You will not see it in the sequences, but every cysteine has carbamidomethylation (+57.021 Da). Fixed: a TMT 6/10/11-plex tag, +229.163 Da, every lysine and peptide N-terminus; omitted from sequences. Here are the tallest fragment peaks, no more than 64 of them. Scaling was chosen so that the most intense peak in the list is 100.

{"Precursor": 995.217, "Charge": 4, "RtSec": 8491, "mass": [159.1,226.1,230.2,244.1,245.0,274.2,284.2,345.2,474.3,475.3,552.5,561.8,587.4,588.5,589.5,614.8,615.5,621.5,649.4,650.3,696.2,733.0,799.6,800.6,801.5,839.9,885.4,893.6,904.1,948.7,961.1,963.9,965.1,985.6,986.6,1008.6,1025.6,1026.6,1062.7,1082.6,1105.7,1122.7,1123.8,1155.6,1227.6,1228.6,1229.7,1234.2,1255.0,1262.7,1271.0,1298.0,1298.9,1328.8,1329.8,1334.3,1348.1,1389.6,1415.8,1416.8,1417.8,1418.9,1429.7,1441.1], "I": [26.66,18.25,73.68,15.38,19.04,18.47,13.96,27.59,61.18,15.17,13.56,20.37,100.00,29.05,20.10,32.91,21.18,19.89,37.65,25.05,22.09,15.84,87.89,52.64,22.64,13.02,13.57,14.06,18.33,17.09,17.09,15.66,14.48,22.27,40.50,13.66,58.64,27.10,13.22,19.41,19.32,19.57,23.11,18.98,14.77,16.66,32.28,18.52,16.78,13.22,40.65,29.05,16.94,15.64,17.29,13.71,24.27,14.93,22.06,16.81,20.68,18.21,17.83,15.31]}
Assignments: y2 (230.2) | y9 (1025.6) | y10 (1122.7) | b1 (345.2) | b3 (587.4) | b5 (799.6) | b6 (985.6) | b8 (1228.6) | b8 2+ (614.8) | b19 2+ (1298.0) | y9-NH3 (1008.6) | b7-NH3 (1082.6) | y4 or b2 (474.3) | immonium W (159.1) | b3 isotope (588.5) | b5 isotope (800.6) | y9 isotope (1026.6)
Candidate: DELPDWNEVLPPWDREEDEVYPPGPYHPFPN
Confidence in the match: probable, 90%
Runners-up: -
Modified residues: only the fixed ones
Molecular formula: C182[13C]4H254N41[15N]O56
Theoretical neutral mass: 3976.8423 Da
Matched intensity: 43%
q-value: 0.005
Organism: Homo sapiens
Measured neutral mass: 3976.839 Da
Specificity: one end was not made by the enzyme
Order taken from the database: E2-L3, P4-D5, N7-E8, V9-E19, V20-Y21, P23-F29, P30-N31

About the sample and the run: The sample was prepared from Homo sapiens. Proteins were cut into peptides with trypsin. Instrument used: Orbitrap Fusion. Fragmentation used: HCD. Fragments were measured at unit resolution, so match them within 0.5 m/z.